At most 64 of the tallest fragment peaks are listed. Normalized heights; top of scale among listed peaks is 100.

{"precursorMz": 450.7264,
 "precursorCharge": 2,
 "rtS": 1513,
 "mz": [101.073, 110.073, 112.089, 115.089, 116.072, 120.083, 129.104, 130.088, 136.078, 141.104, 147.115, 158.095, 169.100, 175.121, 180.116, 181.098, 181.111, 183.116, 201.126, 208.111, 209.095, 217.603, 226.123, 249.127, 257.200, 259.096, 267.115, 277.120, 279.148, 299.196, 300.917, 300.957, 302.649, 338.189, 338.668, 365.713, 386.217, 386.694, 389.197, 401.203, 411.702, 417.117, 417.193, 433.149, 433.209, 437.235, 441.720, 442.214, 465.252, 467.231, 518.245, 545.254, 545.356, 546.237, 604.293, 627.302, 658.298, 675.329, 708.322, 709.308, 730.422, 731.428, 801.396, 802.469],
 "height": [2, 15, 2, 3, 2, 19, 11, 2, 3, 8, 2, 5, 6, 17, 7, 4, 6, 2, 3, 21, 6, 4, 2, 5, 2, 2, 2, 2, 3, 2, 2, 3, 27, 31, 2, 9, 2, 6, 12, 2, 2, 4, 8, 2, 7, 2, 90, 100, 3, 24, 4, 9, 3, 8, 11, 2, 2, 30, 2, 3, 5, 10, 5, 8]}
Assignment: QPAHEYR (99%)
Modifications: none
Formula: C39H57N13O12
Taxon: Leuconostoc gelidum
Precursor neutral mass: 899.438 Da
Peptide ends: one end was not made by the enzyme
Peak annotations: 175.12 = y1, 338.19 = y2, 467.23 = y3, 604.29 = y4, 302.65 = y4^2, 675.33 = y5, 386.69 = y6^2, 226.12 = b2, 158.10 = y1-17, 658.30 = y5-17, 208.11 = b2-18, 209.10 = b2-17, 279.15 = b3-18, 417.19 = b4-17, 545.25 = b5-18, 546.24 = b5-17, 708.32 = b6-18, 709.31 = b6-17, 101.07 = a1, 441.72 = prec-18^2, 442.21 = prec-17^2, 141.10 = int. PA-28, 169.10 = int. PA, 110.07 = immonium H, 112.09 = immonium R-17, 136.08 = immonium Y

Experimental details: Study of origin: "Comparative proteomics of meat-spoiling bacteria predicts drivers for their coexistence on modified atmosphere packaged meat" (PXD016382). Sample conditions: material: bacterial cells; medium: meat simulation medium; time: exponential growth phase. The digesting enzyme was trypsin. These are HCD spectra acquired on Q Exactive HF-X.